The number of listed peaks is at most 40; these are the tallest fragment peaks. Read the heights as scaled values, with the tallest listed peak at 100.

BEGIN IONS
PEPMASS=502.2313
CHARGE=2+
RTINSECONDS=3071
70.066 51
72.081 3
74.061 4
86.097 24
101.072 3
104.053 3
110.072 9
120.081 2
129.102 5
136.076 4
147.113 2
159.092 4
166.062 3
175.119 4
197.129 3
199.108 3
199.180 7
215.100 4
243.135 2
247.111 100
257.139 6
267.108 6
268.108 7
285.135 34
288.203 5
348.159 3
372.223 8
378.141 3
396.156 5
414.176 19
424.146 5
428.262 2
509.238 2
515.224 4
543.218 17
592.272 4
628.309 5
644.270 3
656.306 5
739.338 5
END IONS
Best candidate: FHEEITPM
Probability: 0.95
Modifications: none | Calculated mass: 1002.4481 Da | Error: -0.0 ppm | Bond coverage: 5 of 7 | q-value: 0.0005 | Measured neutral mass: 1002.448 Da | Termini: one end was not made by the enzyme | Stretches of unproven order: F1-H2, P7-M8
Marked peaks: 247.111 y2, 70.066 Imm-P, 285.135 b2, 86.097 Imm-L/I, 414.176 b3, 543.218 b4, 110.072 Imm-H, 267.108 internal-HE, 257.139 a2, 739.338 b6-H2O, 656.306 b5, 628.309 a5, 74.061 Imm-T, 515.224 a4, 199.108 internal-TP, 348.159 y3, 104.053 Imm-M, 509.238 internal-HEEI, 120.081 Imm-F, 243.135 internal-EI

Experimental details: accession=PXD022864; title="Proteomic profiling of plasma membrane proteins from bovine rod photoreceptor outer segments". Organisms in this study: Bos taurus and Mus musculus. Experimental condition: material: retina serial section; section number: 2. Proteolytic enzyme: trypsin. MS/MS on Q Exactive HF, fragmentation by HCD.